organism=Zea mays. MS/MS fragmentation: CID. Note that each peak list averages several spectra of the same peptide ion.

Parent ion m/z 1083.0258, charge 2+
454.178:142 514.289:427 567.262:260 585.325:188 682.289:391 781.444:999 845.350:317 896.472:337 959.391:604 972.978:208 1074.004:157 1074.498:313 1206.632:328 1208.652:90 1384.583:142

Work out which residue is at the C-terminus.
R = arginine.

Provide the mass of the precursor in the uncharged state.
2164.037 Da, which is the difference m/z − 1.00728 multiplied by 2.

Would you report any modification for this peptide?
No, nothing to report.

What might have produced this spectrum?
1) MHANLDYNPNVDPVAPLER (confidence 0.99)

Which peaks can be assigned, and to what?
514.289 y4, 585.325 y5, 781.444 y7, 896.472 y8, 1206.632 y11, 454.178 b4, 567.262 b5, 682.289 b6, 845.350 b7, 959.391 b8, 1384.583 b12, 1074.004 precursor-H2O(2+), 1074.498 precursor-NH3(2+)